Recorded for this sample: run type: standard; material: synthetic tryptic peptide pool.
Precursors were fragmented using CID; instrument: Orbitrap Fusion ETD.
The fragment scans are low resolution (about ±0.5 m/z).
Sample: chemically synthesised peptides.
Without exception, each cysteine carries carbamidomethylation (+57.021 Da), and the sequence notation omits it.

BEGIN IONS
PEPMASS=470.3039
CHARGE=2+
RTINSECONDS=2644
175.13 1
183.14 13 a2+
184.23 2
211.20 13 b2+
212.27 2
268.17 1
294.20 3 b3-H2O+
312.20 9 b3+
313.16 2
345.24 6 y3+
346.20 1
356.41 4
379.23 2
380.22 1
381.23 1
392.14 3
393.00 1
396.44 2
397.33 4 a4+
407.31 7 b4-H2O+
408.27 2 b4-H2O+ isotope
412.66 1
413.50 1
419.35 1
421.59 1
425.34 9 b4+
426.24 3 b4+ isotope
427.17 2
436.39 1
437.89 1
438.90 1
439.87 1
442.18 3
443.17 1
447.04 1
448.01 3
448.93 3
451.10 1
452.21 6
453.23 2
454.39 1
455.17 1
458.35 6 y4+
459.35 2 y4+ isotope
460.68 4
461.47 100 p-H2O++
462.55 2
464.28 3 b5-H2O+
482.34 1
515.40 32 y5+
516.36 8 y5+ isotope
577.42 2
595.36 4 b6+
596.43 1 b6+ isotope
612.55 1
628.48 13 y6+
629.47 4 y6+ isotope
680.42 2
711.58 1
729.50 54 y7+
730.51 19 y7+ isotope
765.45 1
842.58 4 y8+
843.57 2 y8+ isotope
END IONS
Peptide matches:
#1 PLTLGLGLR (prob. 0.99)
Molecular formula: C43H78N12O11
Share of listed intensity explained: 81%
Cleavages seen: 6 of 8
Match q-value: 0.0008
Order not shown by the fragments: G7-R9